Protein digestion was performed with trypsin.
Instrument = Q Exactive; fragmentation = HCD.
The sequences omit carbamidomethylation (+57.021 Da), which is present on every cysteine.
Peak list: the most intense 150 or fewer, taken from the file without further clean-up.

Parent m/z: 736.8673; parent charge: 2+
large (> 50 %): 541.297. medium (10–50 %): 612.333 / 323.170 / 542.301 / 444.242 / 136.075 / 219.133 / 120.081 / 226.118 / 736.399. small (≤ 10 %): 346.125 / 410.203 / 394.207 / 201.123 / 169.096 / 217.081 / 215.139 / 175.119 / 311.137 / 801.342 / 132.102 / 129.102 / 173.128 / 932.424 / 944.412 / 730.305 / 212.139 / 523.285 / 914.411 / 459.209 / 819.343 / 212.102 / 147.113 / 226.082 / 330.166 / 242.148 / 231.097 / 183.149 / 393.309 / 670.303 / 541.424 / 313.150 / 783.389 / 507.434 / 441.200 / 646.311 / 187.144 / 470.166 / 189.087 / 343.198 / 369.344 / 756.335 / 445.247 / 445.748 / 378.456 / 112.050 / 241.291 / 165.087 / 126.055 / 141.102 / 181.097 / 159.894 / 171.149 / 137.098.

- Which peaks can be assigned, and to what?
  132.10 y1, 141.10 AP-CO internal, 169.10 AP internal, 173.13 a2, 189.09 SE-CO internal, 201.12 b2, 217.08 SE internal, 219.13 y2, 226.12 PQ internal, 242.15 GLA internal, 313.15 PQS internal, 323.17 PPQ internal, 330.17 b3, 343.20 TGLA internal, 346.13 SEE internal, 394.21 APPQ internal, 410.20 PPQS internal, 441.20 b4-H2O, 444.24 y4, 445.25 y4 isotope, 459.21 b4, 523.29 y5-H2O, 541.30 y5, 542.30 y5 isotope, 612.33 y6, 730.31 b7-H2O, 932.42 b9

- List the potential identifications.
  LSEEMTGLAPPQSL
How sure: confident
Competing matches: none close